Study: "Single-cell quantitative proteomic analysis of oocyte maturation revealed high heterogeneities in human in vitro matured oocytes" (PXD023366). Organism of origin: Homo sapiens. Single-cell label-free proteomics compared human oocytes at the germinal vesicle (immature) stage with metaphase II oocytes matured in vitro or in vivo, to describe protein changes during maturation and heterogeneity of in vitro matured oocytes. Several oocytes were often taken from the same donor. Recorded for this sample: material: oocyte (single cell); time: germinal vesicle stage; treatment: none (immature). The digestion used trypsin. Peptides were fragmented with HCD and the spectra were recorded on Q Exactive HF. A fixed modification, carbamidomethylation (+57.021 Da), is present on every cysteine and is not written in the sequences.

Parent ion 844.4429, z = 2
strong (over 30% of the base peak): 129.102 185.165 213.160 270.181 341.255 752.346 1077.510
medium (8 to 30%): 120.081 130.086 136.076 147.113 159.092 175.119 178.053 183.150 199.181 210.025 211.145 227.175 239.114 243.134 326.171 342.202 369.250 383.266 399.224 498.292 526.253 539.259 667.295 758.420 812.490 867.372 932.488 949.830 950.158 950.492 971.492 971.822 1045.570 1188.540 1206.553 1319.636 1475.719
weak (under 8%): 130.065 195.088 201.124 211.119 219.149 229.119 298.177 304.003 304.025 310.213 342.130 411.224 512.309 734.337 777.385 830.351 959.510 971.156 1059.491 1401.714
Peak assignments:
147.113  y1 +K
411.224  y3 +YT
526.253  y4 +D
752.346  y6 +PE
867.372  y7 +D
1077.510  y9 +PL
539.259  y9^2
1206.553  y10 +E
1319.636  y11 +L
1475.719  y13 +GV
213.160  b2 +VI
270.181  b3 +G
369.250  b4 +V
129.102  y1-18
130.086  y1-17
734.337  y6-18
1059.491  y9-18
1188.540  y10-18
185.165  a2
341.255  a4
183.150  internal PL-28
201.124  internal LD-28
211.145  internal PL
229.119  internal LD
243.134  internal LE
326.171  internal PLD
342.130  internal DPE
342.202  internal VLE
383.266  internal IGVL
399.224  internal GVLE
667.295  internal PLDPED
136.076  immonium Y
Top hit: VIGVLEPLDPEDYTK (99%)
PTMs: none; Precursor error: -0.2 ppm; Bond coverage: 10 of 14; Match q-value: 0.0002; Source protein: Elongation factor G, mitochondrial (GFM1, Q96RP9); Precursor neutral mass: 1686.871 Da